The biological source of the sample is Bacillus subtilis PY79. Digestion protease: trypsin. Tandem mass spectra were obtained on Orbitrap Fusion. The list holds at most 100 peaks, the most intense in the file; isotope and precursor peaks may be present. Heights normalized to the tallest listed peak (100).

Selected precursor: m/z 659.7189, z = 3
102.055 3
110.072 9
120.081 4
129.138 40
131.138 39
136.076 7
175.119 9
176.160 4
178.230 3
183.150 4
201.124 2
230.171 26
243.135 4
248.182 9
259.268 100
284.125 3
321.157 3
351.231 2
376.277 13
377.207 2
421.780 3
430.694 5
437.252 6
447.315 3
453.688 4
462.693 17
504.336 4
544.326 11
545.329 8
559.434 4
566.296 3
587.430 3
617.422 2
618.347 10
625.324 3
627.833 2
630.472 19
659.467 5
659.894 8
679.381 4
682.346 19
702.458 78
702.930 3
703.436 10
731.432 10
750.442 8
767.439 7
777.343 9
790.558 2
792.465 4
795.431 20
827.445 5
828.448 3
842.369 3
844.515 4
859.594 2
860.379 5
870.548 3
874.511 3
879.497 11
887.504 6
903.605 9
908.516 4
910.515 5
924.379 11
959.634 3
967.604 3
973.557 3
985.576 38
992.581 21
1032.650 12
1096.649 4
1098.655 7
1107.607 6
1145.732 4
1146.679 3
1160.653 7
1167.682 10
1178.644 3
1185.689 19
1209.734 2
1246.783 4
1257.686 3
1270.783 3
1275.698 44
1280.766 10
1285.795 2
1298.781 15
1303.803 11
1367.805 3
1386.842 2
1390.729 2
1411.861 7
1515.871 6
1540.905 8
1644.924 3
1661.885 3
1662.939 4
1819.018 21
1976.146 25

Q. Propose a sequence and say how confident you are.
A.
1. (tmt)-K(tmt)DPADISLLEVYR (prob. 99%)

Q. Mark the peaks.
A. imm. E at 102.06 | reporter ion at 129.14 | reporter ion at 131.14 | imm. Y at 136.08 | y1 at 175.12 | whole tag at 230.17 | internal-DPA at 284.13 | y2-NH3 at 321.16 | y3 at 437.25 | a1 at 559.43 | y4 at 566.30 | b1 at 587.43 | y5 at 679.38 | b2 at 702.46 | y6 at 792.47 | b4 at 870.55 | y7 at 879.50 | b5 at 985.58 | y8 at 992.58 | b6 at 1098.66 | y9 at 1107.61 | b7-H2O at 1167.68 | y10 at 1178.64 | b7 at 1185.69 | y11-H2O at 1257.69 | a8 at 1270.78 | y11 at 1275.70 | b8-H2O at 1280.77 | b8 at 1298.78 | y12 at 1390.73 | b9 at 1411.86 | b10 at 1540.91
Likely interfering peptide: (tmt)-M(ox)FTGIIEETGTIESM(ox)K(tmt)K(tmt) [z=4] - y1 at 376.28 | b3 at 625.32 | b4 at 682.35 | b5 at 795.43 | b6 at 908.52 | y4 at 967.60 | y5 at 1096.65 | y6 at 1209.73 | y8 at 1367.81